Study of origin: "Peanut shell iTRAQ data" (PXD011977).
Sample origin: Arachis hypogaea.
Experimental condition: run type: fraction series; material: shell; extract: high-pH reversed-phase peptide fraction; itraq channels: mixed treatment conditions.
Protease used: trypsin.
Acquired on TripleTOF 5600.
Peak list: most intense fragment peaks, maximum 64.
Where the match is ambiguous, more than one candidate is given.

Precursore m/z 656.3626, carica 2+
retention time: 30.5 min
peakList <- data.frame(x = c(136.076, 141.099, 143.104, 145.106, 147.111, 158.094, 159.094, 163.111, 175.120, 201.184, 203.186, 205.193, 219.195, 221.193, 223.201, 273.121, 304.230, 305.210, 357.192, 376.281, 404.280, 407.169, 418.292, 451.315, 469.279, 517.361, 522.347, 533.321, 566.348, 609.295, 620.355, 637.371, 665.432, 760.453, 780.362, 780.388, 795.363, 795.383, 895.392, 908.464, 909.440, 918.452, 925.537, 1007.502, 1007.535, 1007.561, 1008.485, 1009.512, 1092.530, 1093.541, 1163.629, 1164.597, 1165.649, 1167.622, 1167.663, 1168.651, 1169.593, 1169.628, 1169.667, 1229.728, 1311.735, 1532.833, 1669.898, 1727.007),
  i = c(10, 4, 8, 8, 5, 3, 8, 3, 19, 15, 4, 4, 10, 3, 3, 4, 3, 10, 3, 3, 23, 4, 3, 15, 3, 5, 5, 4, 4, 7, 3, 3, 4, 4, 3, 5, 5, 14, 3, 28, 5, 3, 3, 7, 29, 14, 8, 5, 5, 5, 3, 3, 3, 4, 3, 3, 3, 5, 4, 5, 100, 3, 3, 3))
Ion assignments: imm Y = 136.076; y1-NH3 = 158.094; imm W = 159.094; y1 = 175.120; y2-NH3 = 273.121; whole tag = 305.210; internal IWG = 357.192; a1 = 376.281; b1 = 404.280; internal WGY = 407.169; b2 = 517.361; y5 = 609.295; b4 = 760.453; y6 = 795.383; y7 = 908.464; prec = 1311.735
Top hit: (+304.21)-VIWGYVDR
Confidence: 98%
Competing matches: none close
Modifications: an iTRAQ 8-plex tag on the N-terminus; Elemental formula: C55[13C]7H94N15[15N]O15; Error: -14.0 ppm; Matched intensity: 49%; Observed mass: 1310.711 Da; Order taken from the database: Y5-D7